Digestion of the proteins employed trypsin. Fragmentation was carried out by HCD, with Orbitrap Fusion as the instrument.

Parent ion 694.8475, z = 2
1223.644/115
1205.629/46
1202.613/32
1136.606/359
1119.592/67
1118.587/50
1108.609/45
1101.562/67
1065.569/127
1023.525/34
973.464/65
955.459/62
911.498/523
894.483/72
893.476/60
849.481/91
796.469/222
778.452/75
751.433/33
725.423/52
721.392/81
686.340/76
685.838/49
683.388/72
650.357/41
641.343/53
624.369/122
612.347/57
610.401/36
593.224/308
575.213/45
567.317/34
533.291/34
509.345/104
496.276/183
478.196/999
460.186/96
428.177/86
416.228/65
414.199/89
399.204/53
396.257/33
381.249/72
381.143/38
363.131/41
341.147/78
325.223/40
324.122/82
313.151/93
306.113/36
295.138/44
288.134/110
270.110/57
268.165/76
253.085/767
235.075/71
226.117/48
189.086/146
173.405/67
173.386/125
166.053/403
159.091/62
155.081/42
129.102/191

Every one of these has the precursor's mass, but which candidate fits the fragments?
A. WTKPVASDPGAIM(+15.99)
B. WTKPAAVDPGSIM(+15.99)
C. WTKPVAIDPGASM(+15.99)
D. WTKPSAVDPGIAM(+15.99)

Answer C: WTKPVAIDPGASM(+15.99).

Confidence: 0.99
Assigned peaks: internal-PG at 155.081 | imm. W at 159.091 | y1 at 166.053 | y2-CH4SO at 189.086 | internal-PGA at 226.117 | y2-H2O at 235.075 | y2 at 253.085 | internal-PVA at 268.165 | internal-DPG at 270.110 | b2 at 288.134 | y3-H2O at 306.113 | internal-PGAS at 313.151 | y3 at 324.122 | internal-KPV at 325.223 | internal-DPGA at 341.147 | y4-H2O at 363.131 | y4 at 381.143 | internal-PVAI at 381.249 | b3-NH3 at 399.204 | y5-CH4SO at 414.199 | b3 at 416.228 | y5-H2O at 460.186 | y5 at 478.196 | internal-PVAID at 496.276 | b10++ at 533.291 | y6-H2O at 575.213 | y6 at 593.224 | b5 at 612.347 | b6 at 683.388 | prec-H2O++ at 685.838 | prec-NH3++ at 686.340 | b7-H2O at 778.452 | b7 at 796.469 | b8 at 911.498 | y10-H2O at 955.459 | y10 at 973.464 | b10 at 1065.569 | y11 at 1101.562 | a11 at 1108.609 | b11-H2O at 1118.587 | b11-NH3 at 1119.592 | b11 at 1136.606 | y12 at 1202.613 | b12-H2O at 1205.629 | b12 at 1223.644